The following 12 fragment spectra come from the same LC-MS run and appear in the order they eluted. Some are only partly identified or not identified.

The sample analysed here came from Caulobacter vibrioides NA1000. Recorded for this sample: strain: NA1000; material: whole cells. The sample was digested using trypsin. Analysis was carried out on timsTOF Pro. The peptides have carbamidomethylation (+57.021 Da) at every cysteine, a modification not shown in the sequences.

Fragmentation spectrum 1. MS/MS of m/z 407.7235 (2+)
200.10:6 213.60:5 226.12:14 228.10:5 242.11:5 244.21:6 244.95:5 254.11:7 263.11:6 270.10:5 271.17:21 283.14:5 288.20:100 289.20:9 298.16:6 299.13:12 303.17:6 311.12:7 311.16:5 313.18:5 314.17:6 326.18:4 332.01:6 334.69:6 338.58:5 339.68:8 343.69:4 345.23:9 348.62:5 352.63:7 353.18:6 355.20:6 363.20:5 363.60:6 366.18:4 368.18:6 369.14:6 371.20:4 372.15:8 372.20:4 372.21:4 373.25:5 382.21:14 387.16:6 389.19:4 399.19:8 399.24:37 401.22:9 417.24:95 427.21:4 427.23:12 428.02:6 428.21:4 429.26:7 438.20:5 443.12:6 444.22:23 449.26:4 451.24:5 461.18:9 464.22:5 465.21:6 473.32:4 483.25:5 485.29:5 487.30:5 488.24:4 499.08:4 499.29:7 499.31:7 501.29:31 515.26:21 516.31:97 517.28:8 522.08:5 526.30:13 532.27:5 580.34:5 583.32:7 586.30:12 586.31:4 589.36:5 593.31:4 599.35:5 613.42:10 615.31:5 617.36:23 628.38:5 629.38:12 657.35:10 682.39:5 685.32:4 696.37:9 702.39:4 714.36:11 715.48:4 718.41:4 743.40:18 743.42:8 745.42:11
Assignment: AGS(-18.01)TVEIR (prob. 75%); or AGST(-18.01)VEIR (prob. 10%)
The peaks do not settle the modification site.
Marked peaks, assuming the first: 288.20 is y2, 516.31 is y4, 417.24 is y3, 399.24 is y3-H2O, 617.36 is y5, 271.17 is y2-NH3, 743.40 is y7, 299.13 is b4, 399.19 is int S(-18.01)TVE, 499.29 is y4-NH3, 334.69 is y6-H2O²⁺, 599.35 is y5-H2O, 228.10 is int GS(-18.01)T, 363.20 is y7-H2O²⁺, 343.69 is y6²⁺, 372.21 is y7²⁺

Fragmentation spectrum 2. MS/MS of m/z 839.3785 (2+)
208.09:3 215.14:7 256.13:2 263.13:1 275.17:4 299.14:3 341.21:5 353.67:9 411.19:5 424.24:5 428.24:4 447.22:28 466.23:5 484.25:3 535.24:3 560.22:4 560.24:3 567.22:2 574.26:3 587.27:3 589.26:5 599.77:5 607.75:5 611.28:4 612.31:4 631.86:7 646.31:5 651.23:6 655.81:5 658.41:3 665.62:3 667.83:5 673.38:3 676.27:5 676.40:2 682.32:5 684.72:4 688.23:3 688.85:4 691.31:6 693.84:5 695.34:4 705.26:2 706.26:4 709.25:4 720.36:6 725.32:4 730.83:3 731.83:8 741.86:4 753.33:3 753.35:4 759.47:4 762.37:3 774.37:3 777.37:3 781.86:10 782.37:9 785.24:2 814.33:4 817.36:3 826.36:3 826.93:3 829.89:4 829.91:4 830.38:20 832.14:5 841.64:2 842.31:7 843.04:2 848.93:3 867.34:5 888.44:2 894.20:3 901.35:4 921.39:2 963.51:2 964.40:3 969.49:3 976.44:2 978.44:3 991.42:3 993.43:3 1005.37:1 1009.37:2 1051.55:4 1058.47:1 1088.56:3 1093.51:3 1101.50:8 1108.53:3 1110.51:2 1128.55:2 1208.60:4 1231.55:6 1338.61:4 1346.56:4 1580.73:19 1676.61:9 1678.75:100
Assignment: CEDKGDHYLIN(+0.98)GQK (prob. 60%)
Marked peaks: 447.22 is y4, 830.38 is prec-H2O²⁺, 842.31 is b7, 1231.55 is b10, 607.75 is b10-NH3²⁺, 275.17 is y2, 1346.56 is b11, 1088.56 is y9, 673.38 is y6, 688.23 is b6-NH3, 1128.55 is y10-NH3, 705.26 is b6, 1005.37 is b8

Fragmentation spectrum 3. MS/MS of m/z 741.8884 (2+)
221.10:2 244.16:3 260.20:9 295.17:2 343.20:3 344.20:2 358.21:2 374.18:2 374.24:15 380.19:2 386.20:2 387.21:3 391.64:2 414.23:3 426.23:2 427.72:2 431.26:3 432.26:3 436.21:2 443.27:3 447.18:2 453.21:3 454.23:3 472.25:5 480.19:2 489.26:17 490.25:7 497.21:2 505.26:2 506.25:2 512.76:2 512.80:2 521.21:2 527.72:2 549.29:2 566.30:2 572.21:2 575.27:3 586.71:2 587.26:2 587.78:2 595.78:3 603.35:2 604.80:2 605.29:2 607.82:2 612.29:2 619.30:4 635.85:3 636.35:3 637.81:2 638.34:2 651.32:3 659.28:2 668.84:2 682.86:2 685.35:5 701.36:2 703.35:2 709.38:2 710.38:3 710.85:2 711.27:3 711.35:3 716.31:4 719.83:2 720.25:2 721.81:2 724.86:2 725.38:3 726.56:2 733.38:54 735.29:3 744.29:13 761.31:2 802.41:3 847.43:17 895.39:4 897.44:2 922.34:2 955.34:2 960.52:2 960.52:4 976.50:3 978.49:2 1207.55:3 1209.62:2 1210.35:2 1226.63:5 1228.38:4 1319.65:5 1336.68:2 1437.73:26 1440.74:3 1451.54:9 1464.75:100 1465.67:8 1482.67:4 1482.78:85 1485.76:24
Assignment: QKEHLNMLN(+0.98)NLK (prob. 98%)
Intensity explained: 40%
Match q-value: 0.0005
Marked peaks: 1482.78 is prec, 733.38 is y6, 847.43 is y7, 489.26 is y4, 374.24 is y3, 260.20 is y2, 472.25 is y4-NH3, 1319.65 is b11-NH3, 1226.63 is y10, 636.35 is b5, 976.50 is b8-H2O, 605.29 is y10-NH3²⁺, 960.52 is y8, 668.84 is b11²⁺, 1336.68 is b11, 549.29 is y9²⁺, 358.21 is a3, 604.80 is y10-H2O²⁺, 612.29 is b10²⁺, 1209.62 is y10-NH3, 386.20 is b3, 380.19 is int EHL

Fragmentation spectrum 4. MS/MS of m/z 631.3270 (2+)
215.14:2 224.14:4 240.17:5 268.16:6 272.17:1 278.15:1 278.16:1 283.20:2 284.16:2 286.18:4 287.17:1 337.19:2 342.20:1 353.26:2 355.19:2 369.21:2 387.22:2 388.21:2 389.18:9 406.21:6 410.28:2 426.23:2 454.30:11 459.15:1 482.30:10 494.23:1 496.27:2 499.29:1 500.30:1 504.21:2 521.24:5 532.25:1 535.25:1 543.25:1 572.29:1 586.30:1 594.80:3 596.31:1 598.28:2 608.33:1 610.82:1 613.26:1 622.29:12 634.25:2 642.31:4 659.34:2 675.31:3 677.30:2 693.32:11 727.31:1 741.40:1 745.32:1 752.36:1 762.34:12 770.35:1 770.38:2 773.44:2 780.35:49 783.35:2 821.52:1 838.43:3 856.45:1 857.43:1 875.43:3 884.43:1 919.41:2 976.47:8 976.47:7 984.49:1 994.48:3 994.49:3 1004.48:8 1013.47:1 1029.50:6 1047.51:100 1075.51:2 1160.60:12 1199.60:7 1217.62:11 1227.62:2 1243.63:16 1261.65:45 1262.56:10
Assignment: TLATIS(-18.01)ATDQMK (prob. 90%)
Intensity explained: 58%
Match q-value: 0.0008
Marked peaks: 1047.51 is y10, 1261.65 is prec, 1160.60 is y11, 622.29 is y5, 762.34 is y7, 693.32 is y6, 482.30 is b5-H2O, 389.18 is y3-NH3, 976.47 is y9, 1029.50 is y10-H2O, 268.16 is b3-H2O, 406.21 is y3, 521.24 is y4, 286.18 is b3, 838.43 is b9-H2O, 675.31 is y6-H2O, 875.43 is y8, 387.22 is b4, 355.19 is int ATIS(-18.01), 215.14 is b2, 284.16 is int TIS(-18.01), 504.21 is y4-NH3, 369.21 is b4-H2O, 856.45 is b9, 500.30 is b5, 984.49 is b10, 278.16 is y2, 572.29 is y11-NH3²⁺, 745.32 is y7-NH3

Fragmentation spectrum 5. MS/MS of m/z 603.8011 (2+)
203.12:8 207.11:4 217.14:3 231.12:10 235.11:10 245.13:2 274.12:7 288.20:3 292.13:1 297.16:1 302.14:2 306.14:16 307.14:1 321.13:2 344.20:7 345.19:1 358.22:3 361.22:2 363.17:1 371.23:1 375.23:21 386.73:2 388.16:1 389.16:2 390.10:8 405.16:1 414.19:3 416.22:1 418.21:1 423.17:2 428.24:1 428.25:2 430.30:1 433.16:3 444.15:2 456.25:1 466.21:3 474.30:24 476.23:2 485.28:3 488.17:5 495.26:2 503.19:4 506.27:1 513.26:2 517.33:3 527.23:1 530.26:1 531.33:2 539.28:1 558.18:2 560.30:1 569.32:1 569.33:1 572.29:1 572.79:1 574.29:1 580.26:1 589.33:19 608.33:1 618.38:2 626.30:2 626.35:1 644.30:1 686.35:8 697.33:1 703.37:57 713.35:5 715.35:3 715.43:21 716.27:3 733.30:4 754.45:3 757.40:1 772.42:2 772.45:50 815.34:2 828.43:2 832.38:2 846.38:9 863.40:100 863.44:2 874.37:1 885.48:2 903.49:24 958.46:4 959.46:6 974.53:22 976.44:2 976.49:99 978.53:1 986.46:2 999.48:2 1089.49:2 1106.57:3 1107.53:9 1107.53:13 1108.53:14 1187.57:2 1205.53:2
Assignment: VMLCNDVSLR (prob. 99%)
Intensity explained: 59%
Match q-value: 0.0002
Marked peaks: 863.40 is y7, 976.49 is y8, 703.37 is y6, 474.30 is y4, 375.23 is y3, 589.33 is y5, 1108.53 is y9+i, 1107.53 is y9, 231.12 is b2, 846.38 is y7-NH3, 203.12 is a2, 686.35 is y6-NH3, 344.20 is b3, 274.12 is int LC, 959.46 is y8-NH3, 733.30 is b6, 217.14 is int ML-CO, 288.20 is y2, 716.27 is b6-NH3, 245.13 is int ML, 815.34 is b7-NH3, 832.38 is b7, 388.16 is int LCN, 405.16 is int MLC

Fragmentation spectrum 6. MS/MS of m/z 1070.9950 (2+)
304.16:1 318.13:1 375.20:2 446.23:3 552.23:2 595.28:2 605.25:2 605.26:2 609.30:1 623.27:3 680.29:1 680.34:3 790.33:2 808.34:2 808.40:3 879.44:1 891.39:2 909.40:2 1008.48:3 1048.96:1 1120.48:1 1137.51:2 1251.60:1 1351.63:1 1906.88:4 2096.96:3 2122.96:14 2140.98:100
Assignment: no reliable match

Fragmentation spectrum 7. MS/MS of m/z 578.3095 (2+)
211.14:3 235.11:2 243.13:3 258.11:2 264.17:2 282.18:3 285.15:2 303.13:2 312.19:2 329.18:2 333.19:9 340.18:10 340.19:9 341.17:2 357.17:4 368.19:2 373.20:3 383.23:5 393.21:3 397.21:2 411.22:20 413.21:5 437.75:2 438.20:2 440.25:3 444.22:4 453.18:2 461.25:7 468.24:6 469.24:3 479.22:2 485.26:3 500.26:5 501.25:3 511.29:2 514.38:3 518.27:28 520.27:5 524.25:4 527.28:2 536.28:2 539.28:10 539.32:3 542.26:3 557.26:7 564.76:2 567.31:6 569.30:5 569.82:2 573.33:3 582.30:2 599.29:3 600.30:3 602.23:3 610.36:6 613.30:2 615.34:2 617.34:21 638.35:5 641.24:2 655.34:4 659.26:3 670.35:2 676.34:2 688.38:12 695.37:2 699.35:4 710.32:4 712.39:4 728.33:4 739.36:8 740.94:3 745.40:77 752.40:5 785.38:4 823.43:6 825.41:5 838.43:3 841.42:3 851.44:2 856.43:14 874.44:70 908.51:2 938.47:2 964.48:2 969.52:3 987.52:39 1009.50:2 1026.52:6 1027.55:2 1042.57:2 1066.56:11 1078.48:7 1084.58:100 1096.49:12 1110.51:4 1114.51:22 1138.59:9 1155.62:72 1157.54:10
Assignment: APIEGAVGQWK (prob. 99%)
Intensity explained: 69%
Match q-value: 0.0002
Marked peaks: 1084.58 is y10, 745.40 is y7, 1155.62 is prec, 874.44 is y8, 987.52 is y9, 518.27 is y4, 617.34 is y5, 411.22 is b4, 856.43 is y8-H2O, 688.38 is y6, 1066.56 is y10-H2O, 539.28 is b6, 333.19 is y2, 340.19 is int PIE, 461.25 is y3, 567.31 is int PIEGAV, 823.43 is b9, 468.24 is b5, 383.23 is a4, 569.30 is prec-H2O²⁺, 638.35 is b7, 357.17 is int EGAV, 444.22 is y3-NH3, 282.18 is b3, 485.26 is y9-H2O²⁺, 211.14 is int PI, 440.25 is a5, 243.13 is int IE, 373.20 is y7²⁺, 264.17 is b3-H2O, 1009.50 is b10, 695.37 is b8

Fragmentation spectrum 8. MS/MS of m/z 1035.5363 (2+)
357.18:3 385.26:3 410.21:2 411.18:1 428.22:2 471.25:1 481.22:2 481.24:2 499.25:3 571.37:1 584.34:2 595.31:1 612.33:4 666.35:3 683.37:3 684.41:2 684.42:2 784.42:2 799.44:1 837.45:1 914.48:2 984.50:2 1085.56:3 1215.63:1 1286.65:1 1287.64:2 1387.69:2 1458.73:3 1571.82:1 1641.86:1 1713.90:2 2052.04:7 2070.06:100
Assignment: ENLAALATAETWDNGKPIR (prob. 99%)
Intensity explained: 91%
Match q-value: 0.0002
Marked peaks: 2070.06 is prec, 612.33 is b6, 385.26 is y3, 683.37 is b7, 1458.73 is y13, 1085.56 is b11, 666.35 is b7-NH3, 357.18 is b3, 499.25 is b5, 784.42 is b8, 428.22 is b4, 684.41 is y6, 584.34 is a6, 1287.64 is y11+i, 481.24 is b5-H2O, 984.50 is b10, 1387.69 is y12, 1713.90 is y16, 410.21 is b4-H2O, 411.18 is b4-NH3, 799.44 is y7, 1215.63 is y10, 595.31 is b6-NH3, 1286.65 is y11, 1571.82 is y14, 837.45 is b9-H2O, 471.25 is a5

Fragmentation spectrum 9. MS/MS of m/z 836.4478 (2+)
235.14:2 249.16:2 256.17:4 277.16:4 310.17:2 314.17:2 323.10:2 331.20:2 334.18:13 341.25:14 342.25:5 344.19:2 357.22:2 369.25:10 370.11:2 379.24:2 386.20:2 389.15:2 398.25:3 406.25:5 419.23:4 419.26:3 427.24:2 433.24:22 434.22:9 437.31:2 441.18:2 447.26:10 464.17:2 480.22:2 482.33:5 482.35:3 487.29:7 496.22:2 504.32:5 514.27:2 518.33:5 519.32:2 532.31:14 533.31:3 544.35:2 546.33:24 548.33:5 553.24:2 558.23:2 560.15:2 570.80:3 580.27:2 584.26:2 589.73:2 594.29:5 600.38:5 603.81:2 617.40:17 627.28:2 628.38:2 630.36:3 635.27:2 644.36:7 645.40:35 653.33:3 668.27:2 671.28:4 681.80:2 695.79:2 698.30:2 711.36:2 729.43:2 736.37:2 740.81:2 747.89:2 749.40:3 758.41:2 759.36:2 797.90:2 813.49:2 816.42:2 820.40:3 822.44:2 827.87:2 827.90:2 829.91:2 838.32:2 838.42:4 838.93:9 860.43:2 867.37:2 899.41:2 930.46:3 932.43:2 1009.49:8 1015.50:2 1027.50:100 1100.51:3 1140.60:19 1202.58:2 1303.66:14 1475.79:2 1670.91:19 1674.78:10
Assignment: VVGIYLPN(+0.98)GNPIGTEK (prob. 90%); or VVGIYLPNGN(+0.98)PIGTEK (prob. 5%)
The peaks do not settle the modification site.
Intensity explained: 57%
Marked peaks, assuming the first: 1027.50 is y10, 645.40 is b6, 433.24 is int VGIY, 1140.60 is y11, 617.40 is a6, 532.31 is b5, 1303.66 is y12, 341.25 is a4, 334.18 is int GIY, 369.25 is b4, 447.26 is int GIYL, 434.22 is y4, 1009.49 is y10-H2O, 487.29 is int IYLP, 644.36 is y6, 594.29 is int PN(+0.98)GNPI, 277.16 is int IY, 256.17 is b3, 930.46 is y9, 570.80 is y11²⁺, 758.41 is y7

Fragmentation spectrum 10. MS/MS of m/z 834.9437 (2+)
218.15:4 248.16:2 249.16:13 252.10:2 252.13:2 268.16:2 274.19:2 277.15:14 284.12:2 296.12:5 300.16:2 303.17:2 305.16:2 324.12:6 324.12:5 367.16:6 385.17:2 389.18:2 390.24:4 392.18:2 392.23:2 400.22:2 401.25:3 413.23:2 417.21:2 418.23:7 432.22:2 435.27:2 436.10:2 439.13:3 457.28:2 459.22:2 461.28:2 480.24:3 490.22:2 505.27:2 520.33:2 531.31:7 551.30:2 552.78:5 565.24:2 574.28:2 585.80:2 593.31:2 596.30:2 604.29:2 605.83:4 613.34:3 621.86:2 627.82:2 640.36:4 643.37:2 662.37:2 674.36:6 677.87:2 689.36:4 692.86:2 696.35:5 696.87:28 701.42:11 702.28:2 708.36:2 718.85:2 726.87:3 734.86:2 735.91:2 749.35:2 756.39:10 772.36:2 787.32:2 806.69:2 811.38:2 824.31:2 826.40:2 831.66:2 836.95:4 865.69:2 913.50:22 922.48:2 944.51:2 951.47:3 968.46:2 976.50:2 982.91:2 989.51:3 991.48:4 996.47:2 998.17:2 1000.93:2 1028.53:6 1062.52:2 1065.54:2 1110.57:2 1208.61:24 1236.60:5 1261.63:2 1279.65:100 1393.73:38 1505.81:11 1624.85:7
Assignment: YLIAT(-18.01)PDPDAVLEAAK (prob. 85%)
Intensity explained: 56%
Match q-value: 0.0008
Marked peaks: 1279.65 is y13, 696.87 is y14²⁺, 1208.61 is y12, 913.50 is y9, 277.15 is b2, 249.16 is a2, 701.42 is y7, 1505.81 is y15, 756.39 is b7, 418.23 is y4, 531.31 is y5, 1028.53 is y10, 367.16 is int AT(-18.01)PD, 296.12 is int T(-18.01)PD, 218.15 is y2, 390.24 is b3, 1261.63 is y13-H2O, 268.16 is int IAT(-18.01), 461.28 is b4, 284.12 is int PDA, 400.22 is y4-H2O, 968.46 is b9, 596.30 is y12-NH3²⁺

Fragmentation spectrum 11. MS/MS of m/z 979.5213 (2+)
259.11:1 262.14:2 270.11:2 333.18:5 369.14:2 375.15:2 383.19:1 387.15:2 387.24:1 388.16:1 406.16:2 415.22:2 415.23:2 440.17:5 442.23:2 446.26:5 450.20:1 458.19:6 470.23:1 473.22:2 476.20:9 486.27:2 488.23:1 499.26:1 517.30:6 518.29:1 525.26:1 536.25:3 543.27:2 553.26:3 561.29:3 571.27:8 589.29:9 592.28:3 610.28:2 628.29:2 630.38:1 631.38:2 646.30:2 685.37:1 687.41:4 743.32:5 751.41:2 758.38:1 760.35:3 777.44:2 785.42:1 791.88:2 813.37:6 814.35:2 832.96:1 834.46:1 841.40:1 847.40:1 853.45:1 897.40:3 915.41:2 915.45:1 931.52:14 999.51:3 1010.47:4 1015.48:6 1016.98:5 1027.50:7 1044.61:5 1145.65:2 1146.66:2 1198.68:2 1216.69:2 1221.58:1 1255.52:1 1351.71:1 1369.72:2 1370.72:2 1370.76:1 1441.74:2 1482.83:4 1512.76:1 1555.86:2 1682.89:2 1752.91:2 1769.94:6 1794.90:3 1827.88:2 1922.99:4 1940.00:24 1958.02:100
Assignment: TSSEALGNAT(-18.01)LPFGLALADK (prob. 60%)
Marked peaks: 1958.02 is prec, 931.52 is y9, 476.20 is b5, 589.29 is b6, 571.27 is b6-H2O, 1027.50 is b11, 1769.94 is y18, 813.37 is b9-H2O, 517.30 is y5, 458.19 is b5-H2O, 1044.61 is y10, 333.18 is y3, 743.32 is b8-NH3, 446.26 is y4, 687.41 is y7, 1482.83 is y15, 1010.47 is b11-NH3, 999.51 is a11, 561.29 is a6, 897.40 is b10-NH3, 1794.90 is b19-NH3, 760.35 is b8, 628.29 is b7-H2O, 375.15 is int SSEA, 814.35 is b9-NH3, 1370.72 is y14+i, 1441.74 is b15, 262.14 is y2, 1682.89 is y17, 1752.91 is y18-NH3, 1198.68 is y12, 486.27 is int PFGLA, 415.23 is int LPFG, 646.30 is b7, 1369.72 is y14, 387.15 is b4-H2O, 777.44 is y16²⁺, 1351.71 is y14-H2O, 834.46 is y8, 1512.76 is b16, 832.96 is y17-H2O²⁺, 685.37 is y14²⁺, 630.38 is y6

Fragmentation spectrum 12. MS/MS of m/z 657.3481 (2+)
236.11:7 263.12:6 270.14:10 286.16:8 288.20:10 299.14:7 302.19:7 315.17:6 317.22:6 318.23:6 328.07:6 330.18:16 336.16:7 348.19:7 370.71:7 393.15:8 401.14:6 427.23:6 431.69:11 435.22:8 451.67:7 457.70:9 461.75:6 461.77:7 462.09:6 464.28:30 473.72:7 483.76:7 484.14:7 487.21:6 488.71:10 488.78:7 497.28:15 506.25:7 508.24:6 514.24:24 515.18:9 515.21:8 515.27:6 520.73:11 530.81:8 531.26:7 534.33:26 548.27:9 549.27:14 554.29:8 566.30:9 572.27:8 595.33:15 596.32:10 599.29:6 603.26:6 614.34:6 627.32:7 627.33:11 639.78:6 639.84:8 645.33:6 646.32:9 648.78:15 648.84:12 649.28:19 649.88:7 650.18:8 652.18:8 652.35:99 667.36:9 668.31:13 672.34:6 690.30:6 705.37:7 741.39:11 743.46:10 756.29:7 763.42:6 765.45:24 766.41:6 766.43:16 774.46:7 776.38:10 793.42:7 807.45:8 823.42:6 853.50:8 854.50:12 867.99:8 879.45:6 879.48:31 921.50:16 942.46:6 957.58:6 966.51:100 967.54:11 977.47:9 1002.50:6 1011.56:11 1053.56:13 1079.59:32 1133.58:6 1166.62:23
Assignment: FSISNLGMFGIK (prob. 99%)
Intensity explained: 38%
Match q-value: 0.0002
Marked peaks: 966.51 is y9, 652.35 is y6, 1079.59 is y10, 879.48 is y8, 464.28 is y4, 765.45 is y7, 1166.62 is y11, 330.18 is b3-H2O, 595.33 is y5, 549.27 is b5, 648.84 is prec-NH3²⁺, 435.22 is b4, 531.26 is b5-H2O, 348.19 is b3, 483.76 is y9²⁺, 317.22 is y3, 645.33 is b6-NH3, 315.17 is int ISN